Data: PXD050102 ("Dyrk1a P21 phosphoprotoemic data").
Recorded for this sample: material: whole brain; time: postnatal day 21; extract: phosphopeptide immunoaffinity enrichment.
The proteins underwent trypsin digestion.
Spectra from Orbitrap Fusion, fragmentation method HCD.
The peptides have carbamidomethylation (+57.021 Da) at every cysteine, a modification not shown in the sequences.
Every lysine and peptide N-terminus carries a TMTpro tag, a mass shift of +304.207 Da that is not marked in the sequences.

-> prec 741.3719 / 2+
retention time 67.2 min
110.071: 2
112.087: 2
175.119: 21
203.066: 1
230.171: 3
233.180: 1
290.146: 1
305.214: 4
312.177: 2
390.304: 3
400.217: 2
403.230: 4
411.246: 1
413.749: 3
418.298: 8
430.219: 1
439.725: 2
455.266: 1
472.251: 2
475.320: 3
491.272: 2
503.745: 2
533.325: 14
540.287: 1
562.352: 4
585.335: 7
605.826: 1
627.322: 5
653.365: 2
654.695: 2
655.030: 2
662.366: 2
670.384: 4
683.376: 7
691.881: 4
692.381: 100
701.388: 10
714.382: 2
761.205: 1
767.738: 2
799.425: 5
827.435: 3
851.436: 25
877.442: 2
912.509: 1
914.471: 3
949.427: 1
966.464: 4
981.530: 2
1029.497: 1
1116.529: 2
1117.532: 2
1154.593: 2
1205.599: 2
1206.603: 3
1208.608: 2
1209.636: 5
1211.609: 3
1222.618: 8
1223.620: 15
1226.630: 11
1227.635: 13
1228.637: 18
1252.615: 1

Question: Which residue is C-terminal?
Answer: R (arginine).

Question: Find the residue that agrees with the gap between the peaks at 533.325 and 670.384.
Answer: Here the gap is 137.059, a match for histidine (H) with its residue mass of 137.059.

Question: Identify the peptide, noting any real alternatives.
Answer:
  LDHELS(ph)LDR (0.99)

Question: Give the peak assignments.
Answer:
| m/z | ion |
|---|---|
| 175.119 | y_1 |
| 290.146 | y_2 |
| 403.230 | y_3 |
| 418.298 | b_1 |
| 533.325 | b_2 |
| 670.384 | b_3 |
| 799.425 | b_4 |
| 400.217 | b_4(2+) |
| 912.509 | b_5 |
| 472.251 | y_4-H3PO4 |
| 585.335 | y_5-H3PO4 |
| 714.382 | y_6-H3PO4 |
| 851.436 | y_7-H3PO4 |
| 966.464 | y_8-H3PO4 |
| 981.530 | b_6-H3PO4 |
| 491.272 | b_6-H3PO4(2+) |
| 1209.636 | b_8-H3PO4 |
| 390.304 | a_1 |
| 692.381 | precursor-H3PO4(2+) |
| 110.071 | Imm-H |
| 112.087 | Imm-R-NH3 |
| 305.214 | whole tag |

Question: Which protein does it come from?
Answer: DmX-like protein 2 (Dmxl2, Q8BPN8), residues 446 to 454.

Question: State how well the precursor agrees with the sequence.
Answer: The computed m/z is 741.3697; the error is therefore +3.0 ppm.

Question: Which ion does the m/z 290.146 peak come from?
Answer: The peak at m/z 290.146 is assigned to y_2, which represents the last 2 residues (DR), charge 1+.